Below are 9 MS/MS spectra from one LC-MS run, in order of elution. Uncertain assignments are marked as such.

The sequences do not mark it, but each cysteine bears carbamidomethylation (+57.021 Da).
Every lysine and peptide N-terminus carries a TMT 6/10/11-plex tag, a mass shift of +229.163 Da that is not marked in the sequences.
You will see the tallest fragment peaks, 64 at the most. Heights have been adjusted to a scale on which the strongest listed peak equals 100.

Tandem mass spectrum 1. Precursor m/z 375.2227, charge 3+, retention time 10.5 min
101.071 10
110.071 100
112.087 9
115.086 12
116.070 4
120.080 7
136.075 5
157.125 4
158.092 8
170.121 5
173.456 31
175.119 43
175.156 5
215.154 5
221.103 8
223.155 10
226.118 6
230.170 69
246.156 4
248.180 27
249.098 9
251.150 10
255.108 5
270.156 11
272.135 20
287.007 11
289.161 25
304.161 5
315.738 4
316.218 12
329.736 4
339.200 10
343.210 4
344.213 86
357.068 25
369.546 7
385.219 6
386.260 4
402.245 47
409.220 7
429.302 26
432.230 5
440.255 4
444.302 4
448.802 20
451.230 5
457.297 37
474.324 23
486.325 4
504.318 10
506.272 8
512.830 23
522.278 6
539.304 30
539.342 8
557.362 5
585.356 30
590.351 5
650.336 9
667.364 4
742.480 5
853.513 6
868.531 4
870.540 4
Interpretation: NIQHINR
Match confidence: 95%
PTMs: only the fixed ones
Peak annotations: imm(H) 110.071, b1 344.213, intact tag 230.170, y3 402.245, y1 175.119, b2 457.297, y4 539.304, b3 585.356, a2 429.302, y2 289.161, y2-NH3 272.135, a1 316.218, y4++ 270.156, int HI-CO 223.155, imm(Q) 101.071, int HI 251.150, imm(R-NH3) 112.087, y5-NH3 650.336, y1-NH3 158.092, precursor-NH3+++ 369.546, y4-NH3 522.278, y3-NH3 385.219, a3 557.362, y5 667.364

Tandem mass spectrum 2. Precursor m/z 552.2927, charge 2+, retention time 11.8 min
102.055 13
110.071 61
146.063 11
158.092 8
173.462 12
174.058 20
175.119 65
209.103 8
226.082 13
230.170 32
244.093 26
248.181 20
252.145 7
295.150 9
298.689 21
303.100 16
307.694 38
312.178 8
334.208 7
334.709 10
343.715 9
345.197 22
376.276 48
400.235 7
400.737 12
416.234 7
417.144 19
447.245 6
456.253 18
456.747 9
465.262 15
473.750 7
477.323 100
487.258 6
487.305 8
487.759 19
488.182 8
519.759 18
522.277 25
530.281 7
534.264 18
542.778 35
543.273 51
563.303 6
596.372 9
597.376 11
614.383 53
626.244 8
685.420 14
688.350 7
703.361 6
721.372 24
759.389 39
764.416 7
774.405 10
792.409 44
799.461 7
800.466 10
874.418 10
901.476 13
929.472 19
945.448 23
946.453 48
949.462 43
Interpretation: no confident match

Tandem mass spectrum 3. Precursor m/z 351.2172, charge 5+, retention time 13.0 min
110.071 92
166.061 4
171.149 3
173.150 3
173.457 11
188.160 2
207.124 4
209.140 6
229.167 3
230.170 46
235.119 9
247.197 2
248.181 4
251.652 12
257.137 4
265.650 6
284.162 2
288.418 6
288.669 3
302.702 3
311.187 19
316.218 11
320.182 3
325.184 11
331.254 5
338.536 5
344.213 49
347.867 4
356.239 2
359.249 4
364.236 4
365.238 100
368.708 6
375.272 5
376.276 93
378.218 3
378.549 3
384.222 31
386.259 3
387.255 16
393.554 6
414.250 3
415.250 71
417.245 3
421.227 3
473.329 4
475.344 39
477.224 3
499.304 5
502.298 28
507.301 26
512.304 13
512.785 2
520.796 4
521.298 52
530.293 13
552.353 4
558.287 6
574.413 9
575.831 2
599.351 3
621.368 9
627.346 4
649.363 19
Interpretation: no reliable match

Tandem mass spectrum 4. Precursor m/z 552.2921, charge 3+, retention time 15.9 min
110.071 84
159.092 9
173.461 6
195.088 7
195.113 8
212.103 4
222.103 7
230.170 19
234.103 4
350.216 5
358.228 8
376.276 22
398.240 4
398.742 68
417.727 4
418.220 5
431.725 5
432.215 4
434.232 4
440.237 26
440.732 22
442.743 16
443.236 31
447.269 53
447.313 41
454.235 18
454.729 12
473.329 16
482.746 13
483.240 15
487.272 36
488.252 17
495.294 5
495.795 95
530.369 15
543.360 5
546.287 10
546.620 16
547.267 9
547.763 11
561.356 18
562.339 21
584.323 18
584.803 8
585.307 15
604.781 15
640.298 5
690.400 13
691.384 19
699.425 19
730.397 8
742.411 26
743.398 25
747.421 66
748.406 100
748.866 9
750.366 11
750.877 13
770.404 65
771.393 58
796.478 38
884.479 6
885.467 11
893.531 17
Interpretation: unassigned

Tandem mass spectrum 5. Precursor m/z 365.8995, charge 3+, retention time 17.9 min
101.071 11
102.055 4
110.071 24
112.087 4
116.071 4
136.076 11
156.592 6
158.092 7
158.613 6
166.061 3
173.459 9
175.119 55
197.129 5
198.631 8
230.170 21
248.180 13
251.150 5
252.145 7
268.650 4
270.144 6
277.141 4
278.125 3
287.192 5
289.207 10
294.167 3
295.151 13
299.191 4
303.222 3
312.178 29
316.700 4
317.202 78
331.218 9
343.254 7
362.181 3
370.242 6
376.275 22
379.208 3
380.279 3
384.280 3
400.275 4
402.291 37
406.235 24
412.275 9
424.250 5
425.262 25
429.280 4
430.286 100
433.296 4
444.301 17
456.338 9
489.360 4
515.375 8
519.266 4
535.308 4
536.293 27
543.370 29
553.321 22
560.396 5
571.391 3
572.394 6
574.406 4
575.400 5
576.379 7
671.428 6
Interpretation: SLIQIHR
Match confidence: 90%
PTMs: only the fixed ones
Peak annotations: b2 430.286, b1 317.202, y1 175.119, a2 402.291, y2 312.178, b3 543.370, y4-NH3 536.293, y3 425.262, imm(H) 110.071, y4 553.321, intact tag 230.170, y2-NH3 295.151, imm(Q) 101.071, a1 289.207, b2-H2O 412.275, a3 515.375, y1-NH3 158.092, b4 671.428, y2++ 156.592, int IH 251.150, y4-NH3++ 268.650, imm(R-NH3) 112.087, y4-H2O 535.308, int QIH 379.208, y2-H2O 294.167

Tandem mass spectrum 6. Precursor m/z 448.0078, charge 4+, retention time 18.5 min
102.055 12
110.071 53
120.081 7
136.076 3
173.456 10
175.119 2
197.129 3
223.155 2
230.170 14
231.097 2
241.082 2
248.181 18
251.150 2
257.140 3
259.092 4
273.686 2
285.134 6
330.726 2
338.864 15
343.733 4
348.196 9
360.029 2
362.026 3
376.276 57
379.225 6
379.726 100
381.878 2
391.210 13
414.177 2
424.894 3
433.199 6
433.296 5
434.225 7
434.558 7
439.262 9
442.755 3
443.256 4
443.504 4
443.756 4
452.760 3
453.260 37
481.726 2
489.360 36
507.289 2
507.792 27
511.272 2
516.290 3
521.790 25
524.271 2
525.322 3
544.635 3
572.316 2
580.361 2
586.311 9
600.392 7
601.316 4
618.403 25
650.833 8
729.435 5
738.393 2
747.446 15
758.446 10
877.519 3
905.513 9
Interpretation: unknown

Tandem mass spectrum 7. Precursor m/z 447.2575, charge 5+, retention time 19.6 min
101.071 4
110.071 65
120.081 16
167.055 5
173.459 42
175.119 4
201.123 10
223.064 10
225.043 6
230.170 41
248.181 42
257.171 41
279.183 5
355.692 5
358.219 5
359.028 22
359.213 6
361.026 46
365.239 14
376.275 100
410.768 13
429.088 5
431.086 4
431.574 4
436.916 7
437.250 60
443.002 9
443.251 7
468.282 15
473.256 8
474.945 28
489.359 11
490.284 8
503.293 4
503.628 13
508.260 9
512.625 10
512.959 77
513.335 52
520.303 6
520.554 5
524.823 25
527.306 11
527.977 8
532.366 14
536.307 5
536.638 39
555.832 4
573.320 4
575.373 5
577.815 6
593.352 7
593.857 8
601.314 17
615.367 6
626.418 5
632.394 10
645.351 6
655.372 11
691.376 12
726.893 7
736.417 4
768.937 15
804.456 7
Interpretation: unidentified

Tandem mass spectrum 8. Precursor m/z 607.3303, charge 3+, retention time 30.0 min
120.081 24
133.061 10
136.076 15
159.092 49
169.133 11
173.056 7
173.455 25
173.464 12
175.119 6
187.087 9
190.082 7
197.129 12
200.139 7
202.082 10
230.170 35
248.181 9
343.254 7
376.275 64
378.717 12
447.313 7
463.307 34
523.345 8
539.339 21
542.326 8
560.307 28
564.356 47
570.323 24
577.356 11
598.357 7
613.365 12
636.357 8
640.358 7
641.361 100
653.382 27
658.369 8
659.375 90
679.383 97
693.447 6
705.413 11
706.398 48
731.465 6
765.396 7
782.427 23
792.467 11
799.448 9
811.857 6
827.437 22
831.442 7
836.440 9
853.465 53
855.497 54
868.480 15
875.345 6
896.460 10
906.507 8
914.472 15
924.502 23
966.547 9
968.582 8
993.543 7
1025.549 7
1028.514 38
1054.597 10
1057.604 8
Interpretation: no reliable match

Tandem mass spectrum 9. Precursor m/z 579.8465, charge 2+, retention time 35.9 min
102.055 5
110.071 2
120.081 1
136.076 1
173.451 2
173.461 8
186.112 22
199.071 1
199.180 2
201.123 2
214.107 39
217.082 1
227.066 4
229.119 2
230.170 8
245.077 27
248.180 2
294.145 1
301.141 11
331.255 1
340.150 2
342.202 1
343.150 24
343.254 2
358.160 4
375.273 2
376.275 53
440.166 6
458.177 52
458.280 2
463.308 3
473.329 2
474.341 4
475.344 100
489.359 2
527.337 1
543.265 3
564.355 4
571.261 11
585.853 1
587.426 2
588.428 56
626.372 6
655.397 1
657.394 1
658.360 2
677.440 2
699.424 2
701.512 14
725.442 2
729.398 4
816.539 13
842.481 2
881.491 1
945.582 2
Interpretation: not identified

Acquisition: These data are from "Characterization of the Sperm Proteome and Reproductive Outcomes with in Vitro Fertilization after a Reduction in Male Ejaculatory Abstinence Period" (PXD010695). The origin of the sample is Homo sapiens. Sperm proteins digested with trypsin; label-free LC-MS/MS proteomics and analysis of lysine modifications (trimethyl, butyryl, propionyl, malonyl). Sample conditions: material: sperm from semen; clinical group: normal. Protease for the digest: trypsin. Note that the data were acquired on Orbitrap Fusion with HCD fragmentation.